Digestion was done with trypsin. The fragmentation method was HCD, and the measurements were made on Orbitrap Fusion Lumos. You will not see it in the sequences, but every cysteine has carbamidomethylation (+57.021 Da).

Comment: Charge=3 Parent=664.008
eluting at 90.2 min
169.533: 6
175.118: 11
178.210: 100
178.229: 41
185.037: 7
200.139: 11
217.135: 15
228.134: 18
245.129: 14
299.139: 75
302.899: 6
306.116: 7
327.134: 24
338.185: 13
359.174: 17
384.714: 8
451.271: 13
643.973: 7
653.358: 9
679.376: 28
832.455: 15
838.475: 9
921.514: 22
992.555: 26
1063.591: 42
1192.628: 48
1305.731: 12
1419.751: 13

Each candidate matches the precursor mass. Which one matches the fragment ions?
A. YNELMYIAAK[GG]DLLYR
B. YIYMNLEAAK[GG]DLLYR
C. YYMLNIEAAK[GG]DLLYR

C.

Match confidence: 99%
Annotation: y1+ (175.118), internal-LN-CO (200.139), internal-LN (228.134), a2+ (299.139), b2+ (327.134), y2+ (338.185), internal-MLN (359.174), y3+ (451.271), y10++ (653.358), y5+ (679.376), y13++ (832.455), y6+ (921.514), y7+ (992.555), y8+ (1063.591), y9+ (1192.628), y10+ (1305.731), y11+ (1419.751)